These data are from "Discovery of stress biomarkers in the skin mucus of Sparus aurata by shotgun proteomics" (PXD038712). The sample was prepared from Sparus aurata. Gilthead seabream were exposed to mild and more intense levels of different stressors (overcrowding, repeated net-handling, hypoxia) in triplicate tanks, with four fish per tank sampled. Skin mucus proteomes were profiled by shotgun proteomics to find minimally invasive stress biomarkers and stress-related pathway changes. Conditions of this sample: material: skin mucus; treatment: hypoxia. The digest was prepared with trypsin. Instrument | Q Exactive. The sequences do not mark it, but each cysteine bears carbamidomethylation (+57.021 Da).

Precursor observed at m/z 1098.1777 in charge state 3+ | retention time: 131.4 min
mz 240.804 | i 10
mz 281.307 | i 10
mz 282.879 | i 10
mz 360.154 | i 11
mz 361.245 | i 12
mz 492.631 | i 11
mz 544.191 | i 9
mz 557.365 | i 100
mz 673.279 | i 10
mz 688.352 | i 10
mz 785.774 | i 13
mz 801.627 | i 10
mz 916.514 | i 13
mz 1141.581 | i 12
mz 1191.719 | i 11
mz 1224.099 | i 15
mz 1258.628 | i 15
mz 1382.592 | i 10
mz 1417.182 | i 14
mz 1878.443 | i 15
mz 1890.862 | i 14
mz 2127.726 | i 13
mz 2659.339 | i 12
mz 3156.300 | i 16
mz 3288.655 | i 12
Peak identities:
- 360.154: int(PFD)
- 361.245: y3
- 557.365: y5
- 916.514: y8
- 1141.581: y21^2
- 1258.628: y23^2
First choice: AECTAEDAYTLTDGRCLFASGSPFDPVTLK [low, 60%]